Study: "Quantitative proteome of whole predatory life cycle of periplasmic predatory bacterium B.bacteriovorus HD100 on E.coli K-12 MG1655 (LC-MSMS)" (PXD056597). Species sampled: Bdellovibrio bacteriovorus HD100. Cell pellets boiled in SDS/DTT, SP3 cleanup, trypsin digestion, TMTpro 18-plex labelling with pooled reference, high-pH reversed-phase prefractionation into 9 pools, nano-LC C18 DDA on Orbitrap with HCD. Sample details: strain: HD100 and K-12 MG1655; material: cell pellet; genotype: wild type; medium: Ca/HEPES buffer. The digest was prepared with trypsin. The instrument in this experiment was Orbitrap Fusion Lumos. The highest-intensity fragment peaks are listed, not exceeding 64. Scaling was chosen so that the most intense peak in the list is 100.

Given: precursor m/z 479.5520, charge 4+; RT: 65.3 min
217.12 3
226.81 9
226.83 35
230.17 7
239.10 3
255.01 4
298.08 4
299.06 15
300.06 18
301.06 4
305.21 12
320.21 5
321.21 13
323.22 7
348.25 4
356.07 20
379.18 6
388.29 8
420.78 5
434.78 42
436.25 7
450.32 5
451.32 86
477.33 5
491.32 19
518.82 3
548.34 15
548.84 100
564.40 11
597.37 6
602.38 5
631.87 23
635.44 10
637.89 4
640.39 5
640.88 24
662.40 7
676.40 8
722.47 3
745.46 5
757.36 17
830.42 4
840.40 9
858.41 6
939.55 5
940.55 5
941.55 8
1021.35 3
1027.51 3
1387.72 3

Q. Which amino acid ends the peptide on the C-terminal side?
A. Lysine (K).

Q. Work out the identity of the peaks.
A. 451.32 -> y1, 564.40 -> y2, 635.44 -> y3, 722.47 -> y4, 436.25 -> b1, 434.78 -> b2++, 491.32 -> b3++, 548.84 -> b4++, 597.37 -> b5++, 640.88 -> b6++, 676.40 -> b7++, 631.87 -> b6-H2O++, 305.21 -> tag ion

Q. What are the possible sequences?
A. {"(+304.21)-MK(+304.21)IDPSAIK(+304.21)": "99%"}

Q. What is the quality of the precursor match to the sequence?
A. Compared with the calculated m/z (479.5521), the error amounts to -0.3 ppm.